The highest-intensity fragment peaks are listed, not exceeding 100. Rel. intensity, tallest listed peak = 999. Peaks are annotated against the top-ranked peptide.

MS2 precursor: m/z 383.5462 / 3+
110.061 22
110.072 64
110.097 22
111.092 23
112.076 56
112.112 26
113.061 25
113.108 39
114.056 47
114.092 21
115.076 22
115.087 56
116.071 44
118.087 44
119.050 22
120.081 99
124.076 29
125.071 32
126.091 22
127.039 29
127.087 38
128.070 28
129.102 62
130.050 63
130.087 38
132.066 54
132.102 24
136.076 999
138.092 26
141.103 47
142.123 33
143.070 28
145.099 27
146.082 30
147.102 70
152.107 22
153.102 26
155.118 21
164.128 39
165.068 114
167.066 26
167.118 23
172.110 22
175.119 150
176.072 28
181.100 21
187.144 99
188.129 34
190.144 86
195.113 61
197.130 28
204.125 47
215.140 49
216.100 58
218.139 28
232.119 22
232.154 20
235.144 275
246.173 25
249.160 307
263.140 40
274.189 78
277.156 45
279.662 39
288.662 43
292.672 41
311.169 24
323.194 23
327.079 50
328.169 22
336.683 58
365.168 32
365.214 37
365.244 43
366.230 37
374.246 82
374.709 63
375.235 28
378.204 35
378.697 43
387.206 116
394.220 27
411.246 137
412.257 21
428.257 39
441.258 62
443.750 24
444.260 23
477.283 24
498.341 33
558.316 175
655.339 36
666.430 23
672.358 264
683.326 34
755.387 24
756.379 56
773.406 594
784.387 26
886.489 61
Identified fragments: 175.12 (y1 +R), 274.19 (y2 +V), 411.25 (y3 +H), 558.32 (y4 +F), 279.66 (y4++), 672.36 (y5 +N), 336.68 (y5++), 773.41 (y6 +T), 387.21 (y6++), 886.49 (y7 +I), 443.75 (y7++), 263.14 (b2 +VY), 394.22 (y3-NH3), 655.34 (y5-NH3), 328.17 (y5-NH3++), 756.38 (y6-NH3), 378.20 (y6-H2O++), 378.70 (y6-NH3++), 235.14 (a2), 187.14 (int IT-CO), 197.13 (int IT-H2O), 215.14 (int IT), 216.10 (int TN), 249.16 (int YI-CO), 277.16 (int YI), 110.07 (imm H), 120.08 (imm F), 136.08 (imm Y)
Potential peptides:
#1 VYITNFHVR (prob. 99%)
Theoretical neutral mass: 1147.6138 Da
Precursor error: +2.6 ppm
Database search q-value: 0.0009
Protein match: DNA-directed RNA polymerase II subunit RPB2 (POLR2B, P30876)
Residues: 735-743
Species: Homo sapiens
Stretches of unproven order: V1-Y2

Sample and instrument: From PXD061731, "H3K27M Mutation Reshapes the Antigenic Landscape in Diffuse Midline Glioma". The sample was taken from Homo sapiens. Conditions of this sample: strain: BT245; material: cells; genotype: H3K27M mutant (parental); health: diffuse midline glioma, H3K27-altered; treatment: untreated; medium: tumour stem medium; extract: HLA class I immunoprecipitation (W6/32). The peptides under study were measured in the absence of a protease digestion step. Mass spectrometer: Orbitrap Exploris 480. Fragmentation method: HCD.